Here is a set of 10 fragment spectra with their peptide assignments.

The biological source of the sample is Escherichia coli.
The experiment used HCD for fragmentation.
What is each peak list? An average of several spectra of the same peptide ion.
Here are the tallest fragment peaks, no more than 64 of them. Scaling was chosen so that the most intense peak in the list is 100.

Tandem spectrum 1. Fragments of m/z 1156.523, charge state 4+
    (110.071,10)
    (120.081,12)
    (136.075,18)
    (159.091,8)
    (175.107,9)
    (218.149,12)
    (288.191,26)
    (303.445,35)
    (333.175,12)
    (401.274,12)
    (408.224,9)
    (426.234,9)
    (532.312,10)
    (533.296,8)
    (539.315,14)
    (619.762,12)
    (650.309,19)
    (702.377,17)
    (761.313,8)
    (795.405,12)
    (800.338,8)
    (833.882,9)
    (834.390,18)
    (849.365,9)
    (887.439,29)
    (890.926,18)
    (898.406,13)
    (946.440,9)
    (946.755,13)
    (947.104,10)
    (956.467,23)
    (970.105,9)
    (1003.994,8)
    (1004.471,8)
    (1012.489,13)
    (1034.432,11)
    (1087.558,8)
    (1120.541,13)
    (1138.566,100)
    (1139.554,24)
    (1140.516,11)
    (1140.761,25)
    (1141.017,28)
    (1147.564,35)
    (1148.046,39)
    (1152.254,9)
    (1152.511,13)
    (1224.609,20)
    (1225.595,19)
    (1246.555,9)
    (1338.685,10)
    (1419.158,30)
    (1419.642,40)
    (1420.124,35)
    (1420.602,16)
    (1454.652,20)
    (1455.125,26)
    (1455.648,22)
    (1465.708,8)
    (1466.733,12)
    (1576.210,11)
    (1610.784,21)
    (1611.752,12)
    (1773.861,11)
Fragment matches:
110.07  H immonium
120.08  F immonium
136.08  Y immonium
159.09  W immonium
619.76  b10²⁺
650.31  y12²⁺
761.31  b6
800.34  b14-NH3²⁺
849.37  b15-H2O²⁺
887.44  y8
946.44  y25³⁺
970.11  y26³⁺
1034.43  b8
1140.52  p-CH4SO⁴⁺
1140.76  p-CH4SO⁴⁺ iso1
1141.02  p-CH4SO⁴⁺ iso2
1152.25  p-NH3⁴⁺
1152.51  y11
1419.16  y25²⁺
1419.64  y25²⁺ iso1
1420.12  y25²⁺ iso2
1420.60  y25²⁺ iso3
1454.65  y26²⁺
1576.21  y29²⁺
1611.75  y30²⁺
Peptide candidates:
  M[Oxidation]RNDIDSWFGYAGSVAPSDIYNLDRSDFDFGAHPNPSGPYR	0.90
Matched intensity: 37%
Cleavages seen: 10 of 40
Residues whose order the peaks leave open: M1-D6, S7-W8, F9-G10, G13-V15, P17-D29, G31-H33, P34-R41

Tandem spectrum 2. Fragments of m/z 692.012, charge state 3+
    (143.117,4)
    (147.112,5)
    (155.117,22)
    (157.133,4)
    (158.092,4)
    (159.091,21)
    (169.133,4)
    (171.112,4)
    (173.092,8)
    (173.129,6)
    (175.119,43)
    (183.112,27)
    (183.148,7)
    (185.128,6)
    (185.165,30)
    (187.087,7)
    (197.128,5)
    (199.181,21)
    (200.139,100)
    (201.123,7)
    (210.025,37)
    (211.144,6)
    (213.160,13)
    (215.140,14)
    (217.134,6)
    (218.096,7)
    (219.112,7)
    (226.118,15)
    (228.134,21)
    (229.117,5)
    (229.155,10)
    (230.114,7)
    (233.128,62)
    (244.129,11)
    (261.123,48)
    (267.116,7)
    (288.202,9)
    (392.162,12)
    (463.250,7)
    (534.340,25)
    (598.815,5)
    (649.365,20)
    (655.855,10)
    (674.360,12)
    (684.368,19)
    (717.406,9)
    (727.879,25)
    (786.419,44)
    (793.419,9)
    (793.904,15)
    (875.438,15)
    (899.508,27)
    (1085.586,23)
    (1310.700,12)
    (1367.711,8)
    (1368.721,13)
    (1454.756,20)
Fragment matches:
158.09  y1-NH3
159.09  W immonium
175.12  y1
201.12  a2
229.12  b2
288.20  y2
392.16  int(PYM)
534.34  y4
598.82  y9-NH3²⁺
649.37  y5
655.86  y10²⁺
684.37  y11²⁺
727.88  y12²⁺
786.42  y6
899.51  y7
1085.59  y8
1310.70  y10
1367.71  y11
1454.76  y12
Peptide candidates:
  N[Deamidated]IPYMSGPQWLHDFVLR	0.99
Matched intensity: 36%
Cleavages seen: 11 of 16
Protein match: UDP-N-acetylmuramate--L-alanyl-gamma-D-glutamyl-meso-2,6-diaminoheptandioate ligase (mpl, P37773)
Location: 85-101
Residues whose order the peaks leave open: N1-I2, P3-M5, P8-Q9, F14-V15

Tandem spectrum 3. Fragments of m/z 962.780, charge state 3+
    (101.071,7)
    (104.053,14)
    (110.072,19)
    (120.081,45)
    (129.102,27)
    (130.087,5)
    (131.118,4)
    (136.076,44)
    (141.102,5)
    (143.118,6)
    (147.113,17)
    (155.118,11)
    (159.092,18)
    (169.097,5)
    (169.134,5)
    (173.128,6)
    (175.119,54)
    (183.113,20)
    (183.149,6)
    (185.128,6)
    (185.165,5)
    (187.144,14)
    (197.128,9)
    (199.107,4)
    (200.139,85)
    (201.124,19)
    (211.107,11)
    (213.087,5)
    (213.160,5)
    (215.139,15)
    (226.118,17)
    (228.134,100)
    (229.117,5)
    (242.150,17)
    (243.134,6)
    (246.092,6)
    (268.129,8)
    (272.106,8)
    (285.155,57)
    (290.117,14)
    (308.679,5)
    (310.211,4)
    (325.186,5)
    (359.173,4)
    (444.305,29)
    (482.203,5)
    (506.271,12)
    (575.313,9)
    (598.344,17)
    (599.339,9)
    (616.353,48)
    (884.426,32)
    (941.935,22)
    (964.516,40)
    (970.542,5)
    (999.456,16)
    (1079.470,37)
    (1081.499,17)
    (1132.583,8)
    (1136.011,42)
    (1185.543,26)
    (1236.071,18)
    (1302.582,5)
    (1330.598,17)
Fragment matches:
104.05  M immonium
120.08  F immonium
173.13  int(TV-CO)
175.12  y1
183.11  int(TV-H2O)
185.17  int(VI-CO)
200.14  a2
201.12  int(TV)
211.11  b2-NH3
213.16  int(VI)
215.14  int(IE-CO)
228.13  b2
229.12  int(DL)
243.13  int(IE)
246.09  int(NM)
268.13  b3-NH3
272.11  int(GMT-H2O)
285.16  b3
290.12  int(GMT)
308.68  y5²⁺
444.31  y3
598.34  y5-H2O
599.34  y5-H2O iso1
616.35  y5
884.43  y15²⁺
941.94  y16²⁺
999.46  y17²⁺
1079.47  y18²⁺
1132.58  y10-NH3
1136.01  y19²⁺
1185.54  y20²⁺
1236.07  y21²⁺
Peptide candidates:
  NLGMTVIC[Carbamidomethyl]DDNMMIEGIFTDGDLRR	0.99
Matched intensity: 68%
Cleavages seen: 12 of 24
Protein match: Arabinose 5-phosphate isomerase KdsD (kdsD, P45395)
Location: 236-260
Residues whose order the peaks leave open: N1-L2, N11-D20, G21-D22, L23-R24

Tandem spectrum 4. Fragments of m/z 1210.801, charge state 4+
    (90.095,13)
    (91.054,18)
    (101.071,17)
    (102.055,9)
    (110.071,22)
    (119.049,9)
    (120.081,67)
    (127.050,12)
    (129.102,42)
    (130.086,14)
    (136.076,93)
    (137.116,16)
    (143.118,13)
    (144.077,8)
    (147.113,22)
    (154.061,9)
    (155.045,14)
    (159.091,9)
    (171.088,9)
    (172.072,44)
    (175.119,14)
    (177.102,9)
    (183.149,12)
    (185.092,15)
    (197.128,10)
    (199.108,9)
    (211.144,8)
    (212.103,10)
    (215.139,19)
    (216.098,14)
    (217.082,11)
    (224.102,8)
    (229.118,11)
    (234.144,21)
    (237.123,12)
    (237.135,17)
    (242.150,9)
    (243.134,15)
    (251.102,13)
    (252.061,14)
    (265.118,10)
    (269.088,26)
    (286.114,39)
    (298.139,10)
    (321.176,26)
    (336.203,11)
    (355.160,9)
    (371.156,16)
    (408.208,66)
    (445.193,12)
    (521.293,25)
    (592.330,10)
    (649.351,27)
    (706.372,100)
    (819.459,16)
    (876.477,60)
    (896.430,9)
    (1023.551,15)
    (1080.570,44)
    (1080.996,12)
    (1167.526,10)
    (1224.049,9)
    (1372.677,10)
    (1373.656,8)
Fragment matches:
101.07  Q immonium
102.06  E immonium
120.08  F immonium
129.10  y1-H2O
130.09  y1-NH3
136.08  Y immonium
144.08  a2
147.11  y1
154.06  b2-H2O
155.05  b2-NH3
172.07  b2
185.09  int(PS)
197.13  int(IT-H2O)
212.10  int(NP)
215.14  int(IT)
217.08  int(TN[Deamidated])
234.14  y2
237.12  int(TY-CO)
242.15  int(GAI)
265.12  int(TY)
269.09  b3-NH3
286.11  b3
321.18  y3
371.16  int(PSGE)
408.21  y4
521.29  y5
592.33  y6
649.35  y7
706.37  y8
819.46  y9
876.48  y10
1023.55  y11
1080.57  y12
1224.05  b24²⁺
1372.68  y14
Peptide candidates:
  NGNPSGEGFTSGVTN[Deamidated]N[Deamidated]GRDALRQN[Deamidated]GDGVGGSITYDYEGFGIGGAISSSK	0.85
Matched intensity: 73%
Cleavages seen: 16 of 48
Protein match: Outer membrane porin C (ompC, P06996)
Location: 174-222
Residues whose order the peaks leave open: N1-G2, P4-N24, G25-D35, Y36-E37

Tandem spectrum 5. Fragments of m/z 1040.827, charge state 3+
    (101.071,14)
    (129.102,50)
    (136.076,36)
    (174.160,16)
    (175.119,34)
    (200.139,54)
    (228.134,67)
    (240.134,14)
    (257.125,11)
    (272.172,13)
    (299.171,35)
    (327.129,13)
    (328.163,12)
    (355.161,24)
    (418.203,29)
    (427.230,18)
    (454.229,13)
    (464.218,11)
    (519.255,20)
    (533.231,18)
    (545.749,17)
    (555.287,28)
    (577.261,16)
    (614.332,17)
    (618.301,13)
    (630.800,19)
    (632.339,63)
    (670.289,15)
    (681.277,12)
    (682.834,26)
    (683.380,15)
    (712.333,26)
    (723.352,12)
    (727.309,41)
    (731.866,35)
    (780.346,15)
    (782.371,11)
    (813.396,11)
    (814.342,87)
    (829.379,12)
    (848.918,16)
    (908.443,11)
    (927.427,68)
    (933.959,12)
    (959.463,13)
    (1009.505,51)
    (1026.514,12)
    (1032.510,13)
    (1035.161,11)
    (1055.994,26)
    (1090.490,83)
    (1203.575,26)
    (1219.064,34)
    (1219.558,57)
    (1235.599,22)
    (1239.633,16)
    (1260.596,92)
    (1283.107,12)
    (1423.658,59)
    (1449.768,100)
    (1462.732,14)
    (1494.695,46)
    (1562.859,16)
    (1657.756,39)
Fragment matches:
101.07  Q immonium
136.08  Y immonium
175.12  y1
200.14  a2
228.13  b2
257.13  int(QQ)
299.17  b3
328.16  int(AQQ)
355.16  int(PEQ)
418.20  y3
427.23  b4
454.23  int(PEQV)
464.22  y8²⁺
533.23  y4
545.75  y9²⁺
555.29  b5
630.80  y11²⁺
670.29  y5
683.38  b6
712.33  y12²⁺
723.35  b13-H2O²⁺
727.31  y6
814.34  y7
829.38  y14²⁺
927.43  y8
1055.99  y18²⁺
1090.49  y9
1203.58  y10
1219.56  y21²⁺
1260.60  y11
1423.66  y12
1494.70  y13
1657.76  y14
Peptide candidates:
  NLAQQKPN[Deamidated]DPEQVYAYGLYLSGHDQDR	0.95
Matched intensity: 62%
Cleavages seen: 19 of 26
Residues whose order the peaks leave open: N1-L2, P7-D9, P10-V13, Q25-D26

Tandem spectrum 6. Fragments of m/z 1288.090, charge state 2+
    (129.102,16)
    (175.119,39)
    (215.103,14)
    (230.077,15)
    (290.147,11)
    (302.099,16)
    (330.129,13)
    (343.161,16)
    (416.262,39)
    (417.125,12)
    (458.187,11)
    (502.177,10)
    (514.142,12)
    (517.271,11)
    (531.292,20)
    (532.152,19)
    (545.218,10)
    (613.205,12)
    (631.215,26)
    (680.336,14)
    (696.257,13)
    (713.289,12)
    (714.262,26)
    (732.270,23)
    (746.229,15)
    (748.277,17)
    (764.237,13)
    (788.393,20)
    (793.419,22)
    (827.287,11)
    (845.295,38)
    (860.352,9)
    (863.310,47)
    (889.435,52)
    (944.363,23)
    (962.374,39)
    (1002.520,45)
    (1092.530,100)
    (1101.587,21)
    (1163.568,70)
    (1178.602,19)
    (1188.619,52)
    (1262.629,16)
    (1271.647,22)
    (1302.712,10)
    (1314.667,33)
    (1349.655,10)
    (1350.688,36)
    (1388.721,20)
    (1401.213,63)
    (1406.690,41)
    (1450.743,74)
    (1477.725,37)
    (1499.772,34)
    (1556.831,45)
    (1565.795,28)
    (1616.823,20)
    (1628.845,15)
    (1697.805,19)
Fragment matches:
175.12  y1
230.08  b2
290.15  y2
343.16  b3
458.19  b4
517.27  y4
545.22  b5
680.34  y5
713.29  b6-H2O
793.42  y6
860.35  b7-H2O
1092.53  y9
1163.57  y10
1262.63  y11
1349.66  y12
1406.69  y13
1477.73  y14
1697.81  y16
Peptide candidates:
  NDIDSWFGYAGSVAPSDIYNLDR	0.99
Matched intensity: 30%
Cleavages seen: 16 of 22
Residues whose order the peaks leave open: N1-D2, W6-F7, G8-Y9, P15-D17, N20-L21

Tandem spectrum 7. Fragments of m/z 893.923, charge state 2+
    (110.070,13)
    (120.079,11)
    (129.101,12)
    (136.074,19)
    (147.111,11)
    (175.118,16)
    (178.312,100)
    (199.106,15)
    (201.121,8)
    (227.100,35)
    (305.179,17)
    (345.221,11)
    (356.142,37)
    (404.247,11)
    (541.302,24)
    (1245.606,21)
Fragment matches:
110.07  H immonium
120.08  F immonium
129.10  y1-H2O
147.11  y1
199.11  a2
201.12  y2-NH3
227.10  b2
305.18  y3
356.14  b3
404.25  y4
541.30  y5
1245.61  y12
Peptide candidates:
  PEEWGGESQFVHVSAK	0.90
Matched intensity: 60%
Cleavages seen: 7 of 15
Protein match: Translation initiation factor IF-2 (infB, P0A705)
Location: 521-536
Residues whose order the peaks leave open: P1-E2, G5-V11, S14-A15

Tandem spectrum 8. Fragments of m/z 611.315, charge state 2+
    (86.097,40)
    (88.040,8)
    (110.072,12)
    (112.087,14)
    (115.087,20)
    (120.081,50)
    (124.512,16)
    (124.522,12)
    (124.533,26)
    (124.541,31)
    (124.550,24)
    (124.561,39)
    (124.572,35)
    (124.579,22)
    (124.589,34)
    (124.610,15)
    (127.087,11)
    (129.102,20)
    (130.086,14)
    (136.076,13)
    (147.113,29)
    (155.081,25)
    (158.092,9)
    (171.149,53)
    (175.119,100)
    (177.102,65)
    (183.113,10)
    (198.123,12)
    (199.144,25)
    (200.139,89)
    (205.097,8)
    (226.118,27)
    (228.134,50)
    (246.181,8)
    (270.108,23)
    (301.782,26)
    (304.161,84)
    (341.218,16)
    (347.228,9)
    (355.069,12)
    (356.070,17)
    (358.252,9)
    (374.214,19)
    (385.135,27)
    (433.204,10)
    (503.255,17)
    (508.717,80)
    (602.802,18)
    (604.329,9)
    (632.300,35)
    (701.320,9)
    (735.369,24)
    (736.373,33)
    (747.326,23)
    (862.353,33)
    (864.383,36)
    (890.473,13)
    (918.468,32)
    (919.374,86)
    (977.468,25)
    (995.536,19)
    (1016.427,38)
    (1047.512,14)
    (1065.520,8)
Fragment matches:
86.10  L/I immonium
112.09  R-NH3 immonium
136.08  Y immonium
158.09  y1-NH3
175.12  y1
200.14  a2
228.13  b2
304.16  y2
341.22  b3
433.20  y3
602.80  p-NH3²⁺
701.32  y5-NH3
864.38  y6-NH3
890.47  a7
918.47  b7
977.47  y7-NH3
1047.51  b8
Peptide candidates:
  NLIYREEER	0.99
Matched intensity: 32%
Cleavages seen: 5 of 8
Protein match: 1-deoxyxylulose-5-phosphate synthase YajO (yajO, P77735)
Location: 187-195
Residues whose order the peaks leave open: N1-L2, Y4-E6

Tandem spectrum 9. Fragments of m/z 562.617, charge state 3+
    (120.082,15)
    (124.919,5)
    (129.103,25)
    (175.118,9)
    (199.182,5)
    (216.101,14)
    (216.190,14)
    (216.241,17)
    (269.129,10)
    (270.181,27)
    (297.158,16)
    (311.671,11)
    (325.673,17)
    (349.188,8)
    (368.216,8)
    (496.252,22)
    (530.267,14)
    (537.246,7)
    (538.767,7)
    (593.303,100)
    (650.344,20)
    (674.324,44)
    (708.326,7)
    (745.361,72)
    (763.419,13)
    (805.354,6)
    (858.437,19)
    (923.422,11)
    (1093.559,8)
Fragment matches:
120.08  F immonium
175.12  y1
216.10  int(TN)
269.13  b4²⁺
297.16  y5²⁺
325.67  b5²⁺
349.19  y3
496.25  y4
537.25  b4
538.77  b9-NH3²⁺
593.30  y5
650.34  b5
708.33  y6
763.42  b6
805.35  y7-NH3
923.42  y8
1093.56  b9
Peptide candidates:
  NHRELLTNDPFSSR	0.99
Matched intensity: 53%
Cleavages seen: 8 of 13
Protein match: Uncharacterized lipoprotein YbjP (ybjP, P75818)
Location: 83-96
Residues whose order the peaks leave open: N1-E4, T7-N8

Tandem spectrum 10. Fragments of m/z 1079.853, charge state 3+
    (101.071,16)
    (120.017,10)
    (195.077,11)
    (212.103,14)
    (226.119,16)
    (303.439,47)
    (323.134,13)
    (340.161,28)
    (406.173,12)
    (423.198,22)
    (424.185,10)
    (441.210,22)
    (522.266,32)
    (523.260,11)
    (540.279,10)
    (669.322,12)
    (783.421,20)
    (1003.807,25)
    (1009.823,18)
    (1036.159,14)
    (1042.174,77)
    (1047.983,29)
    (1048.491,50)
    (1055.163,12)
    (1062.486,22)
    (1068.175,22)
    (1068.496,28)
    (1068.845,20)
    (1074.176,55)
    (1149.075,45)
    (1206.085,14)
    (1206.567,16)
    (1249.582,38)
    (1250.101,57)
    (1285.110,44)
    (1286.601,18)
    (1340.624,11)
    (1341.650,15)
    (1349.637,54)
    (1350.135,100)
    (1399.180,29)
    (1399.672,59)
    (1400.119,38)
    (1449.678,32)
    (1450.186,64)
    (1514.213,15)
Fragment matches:
101.07  Q immonium
195.08  b2-NH3
212.10  b2
323.13  b3-NH3
340.16  b3
423.20  b4-H2O
424.19  b4-NH3
441.21  b4
522.27  b5-H2O
523.26  b5-H2O iso1
540.28  b5
669.32  b6
783.42  y13²⁺
1074.18  p-NH3³⁺
1206.09  y21²⁺
1206.57  y21²⁺ iso1
1249.58  y22²⁺
1250.10  y22²⁺ iso1
1285.11  y23²⁺
1340.62  y24-H2O²⁺
1349.64  y24²⁺
1350.14  y24²⁺ iso1
1399.18  y25²⁺
1399.67  y25²⁺ iso1
1449.68  y26²⁺
1450.19  y26²⁺ iso1
Peptide candidates:
  NPQTVEASDSSNPMVDRSTIQRDAQLSYK	0.90
Matched intensity: 60%
Cleavages seen: 8 of 28
Residues whose order the peaks leave open: N1-P2, D9-D16, R17-K29